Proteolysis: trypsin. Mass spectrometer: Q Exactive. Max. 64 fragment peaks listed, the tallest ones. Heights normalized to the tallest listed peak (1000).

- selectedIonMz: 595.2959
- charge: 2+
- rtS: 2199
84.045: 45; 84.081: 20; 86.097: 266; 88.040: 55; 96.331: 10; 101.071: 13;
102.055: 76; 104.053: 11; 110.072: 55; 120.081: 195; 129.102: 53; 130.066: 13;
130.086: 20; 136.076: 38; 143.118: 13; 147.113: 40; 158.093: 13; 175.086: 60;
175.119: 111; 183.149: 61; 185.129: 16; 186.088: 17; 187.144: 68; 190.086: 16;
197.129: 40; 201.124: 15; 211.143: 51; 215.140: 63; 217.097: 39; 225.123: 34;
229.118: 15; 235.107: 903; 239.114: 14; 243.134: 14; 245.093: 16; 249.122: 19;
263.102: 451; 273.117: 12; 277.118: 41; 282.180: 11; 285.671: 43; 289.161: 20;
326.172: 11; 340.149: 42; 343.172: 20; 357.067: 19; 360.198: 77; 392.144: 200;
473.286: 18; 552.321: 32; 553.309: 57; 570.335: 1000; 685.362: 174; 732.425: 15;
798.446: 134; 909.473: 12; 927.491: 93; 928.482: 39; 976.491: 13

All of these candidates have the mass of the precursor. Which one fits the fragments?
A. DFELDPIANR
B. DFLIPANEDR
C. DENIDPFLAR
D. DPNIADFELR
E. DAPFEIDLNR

Option A. Matched b and y ions: 11 for A, 3 for B, 1 for C, 1 for D and 2 for E.

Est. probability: 0.99
Annotated peaks: imm. E-H2O at 84.045, imm. L/I at 86.097, a1 at 88.040, imm. E at 102.055, imm. F at 120.081, y1-NH3 at 158.093, y1 at 175.119, PI-CO internal at 183.149, IA internal at 185.129, AN internal at 186.088, LD-CO internal at 201.124, PI internal at 211.143, EL-CO internal at 215.140, EL-H2O internal at 225.123, LD internal at 229.118, a2 at 235.107, EL internal at 243.134, b2-H2O at 245.093, FE-CO internal at 249.122, b2 at 263.102, FE internal at 277.118, PIA internal at 282.180, y5 2+ at 285.671, y2 at 289.161, LDP internal at 326.172, y3-NH3 at 343.172, y3 at 360.198, b3 at 392.144, y4 at 473.286, y5-NH3 at 553.309, y5 at 570.335, y6 at 685.362, y7 at 798.446, y8-H2O at 909.473, y8 at 927.491